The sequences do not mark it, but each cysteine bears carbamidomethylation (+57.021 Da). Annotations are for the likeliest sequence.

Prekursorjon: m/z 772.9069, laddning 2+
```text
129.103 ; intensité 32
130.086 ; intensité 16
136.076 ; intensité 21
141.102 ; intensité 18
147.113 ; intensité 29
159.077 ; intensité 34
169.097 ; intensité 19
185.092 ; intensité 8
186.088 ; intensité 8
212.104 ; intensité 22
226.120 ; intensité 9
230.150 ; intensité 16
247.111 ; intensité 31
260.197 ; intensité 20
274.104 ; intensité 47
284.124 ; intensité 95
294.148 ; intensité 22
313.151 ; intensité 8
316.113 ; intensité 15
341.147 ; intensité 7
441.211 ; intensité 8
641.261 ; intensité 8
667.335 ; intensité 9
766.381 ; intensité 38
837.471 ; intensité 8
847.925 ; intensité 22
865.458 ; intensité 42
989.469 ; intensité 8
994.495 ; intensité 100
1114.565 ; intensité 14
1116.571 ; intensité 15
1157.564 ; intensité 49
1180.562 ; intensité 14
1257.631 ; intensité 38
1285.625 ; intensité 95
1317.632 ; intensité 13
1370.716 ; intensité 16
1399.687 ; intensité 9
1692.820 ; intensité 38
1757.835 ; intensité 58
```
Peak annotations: -
Putative IDs: no reliable match
Measured neutral mass: 1543.799 Da

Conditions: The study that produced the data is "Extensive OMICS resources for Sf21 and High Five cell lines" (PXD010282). Species in the dataset: Spodoptera frugiperda and Trichoplusia ni. Conditions of this sample: strain: High Five; material: cells; extract: tryptic peptides, high pH reversed-phase prefractionated; method: MaxQuant Andromeda peak list, HCD FTMS. Proteins were subjected to digestion with trypsin. Fragments with a clear isotope pattern were recalculated as singly charged ions.